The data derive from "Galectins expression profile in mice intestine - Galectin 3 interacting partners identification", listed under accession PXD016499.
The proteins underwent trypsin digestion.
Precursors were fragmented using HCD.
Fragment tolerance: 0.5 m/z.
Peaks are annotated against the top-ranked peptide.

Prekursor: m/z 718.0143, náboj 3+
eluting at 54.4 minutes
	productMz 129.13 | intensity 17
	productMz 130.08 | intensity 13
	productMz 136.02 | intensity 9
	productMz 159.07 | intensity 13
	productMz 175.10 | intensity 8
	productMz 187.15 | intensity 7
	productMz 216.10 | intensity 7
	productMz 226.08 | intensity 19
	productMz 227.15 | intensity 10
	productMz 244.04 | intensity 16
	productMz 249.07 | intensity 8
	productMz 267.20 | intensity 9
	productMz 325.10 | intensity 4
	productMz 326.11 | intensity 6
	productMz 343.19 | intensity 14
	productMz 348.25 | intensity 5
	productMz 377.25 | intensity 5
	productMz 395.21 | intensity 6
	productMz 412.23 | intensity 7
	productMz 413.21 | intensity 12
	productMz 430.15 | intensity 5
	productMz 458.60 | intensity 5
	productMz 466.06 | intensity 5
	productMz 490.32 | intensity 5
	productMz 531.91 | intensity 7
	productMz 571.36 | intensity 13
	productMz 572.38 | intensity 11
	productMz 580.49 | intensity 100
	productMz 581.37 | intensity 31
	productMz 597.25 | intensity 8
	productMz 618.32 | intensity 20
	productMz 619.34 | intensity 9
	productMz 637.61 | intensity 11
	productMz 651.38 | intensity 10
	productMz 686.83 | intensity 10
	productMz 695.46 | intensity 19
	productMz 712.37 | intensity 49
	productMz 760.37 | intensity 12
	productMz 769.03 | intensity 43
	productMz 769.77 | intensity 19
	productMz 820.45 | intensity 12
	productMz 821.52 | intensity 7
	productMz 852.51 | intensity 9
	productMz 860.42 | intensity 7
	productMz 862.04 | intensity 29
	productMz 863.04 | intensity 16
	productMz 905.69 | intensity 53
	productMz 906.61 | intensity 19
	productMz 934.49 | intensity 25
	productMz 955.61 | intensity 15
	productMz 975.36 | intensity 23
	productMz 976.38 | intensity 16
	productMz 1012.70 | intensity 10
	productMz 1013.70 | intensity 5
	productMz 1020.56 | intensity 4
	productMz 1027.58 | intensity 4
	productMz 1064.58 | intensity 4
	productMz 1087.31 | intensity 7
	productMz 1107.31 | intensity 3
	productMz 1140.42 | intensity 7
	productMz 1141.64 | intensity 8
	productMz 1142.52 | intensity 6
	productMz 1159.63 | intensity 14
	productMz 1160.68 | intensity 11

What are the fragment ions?
175.10: y1 +R; 377.25: y3 +TT; 490.32: y4 +L; 618.32: y6 +GA; 820.45: y8 +TT; 934.49: y9 +N; 531.91: y10^2 +K; 1159.63: y11 +P; 580.49: y11^2; 695.46: y13^2 +DD; 769.03: y14^2 +F; 862.04: y15^2 +W; 905.69: y16^2 +S; 1012.70: y18^2 +DV; 244.04: b2 +QD; 343.19: b3 +V; 430.15: b4 +S; 1141.64: y11-H2O; 571.36: y11-H2O^2; 226.08: b2-H2O; 325.10: b3-H2O; 326.11: b3-NH3; 412.23: b4-H2O; 413.21: b4-NH3; 860.42: b7-H2O; 975.36: b8-H2O; 216.10: a2; 686.83: y13-NH3^2 or y13-H2O^2; 760.37: y14-NH3^2 or y14-H2O^2; 712.37: prec-H2O^3; 159.07: immonium W; 619.34: y6 M+1; 821.52: y8 M+1; 1142.52: y11-H2O M+1; 1160.68: y11 M+1

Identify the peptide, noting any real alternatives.
QDVSWFDDPKNTTGALTTR, probability 99%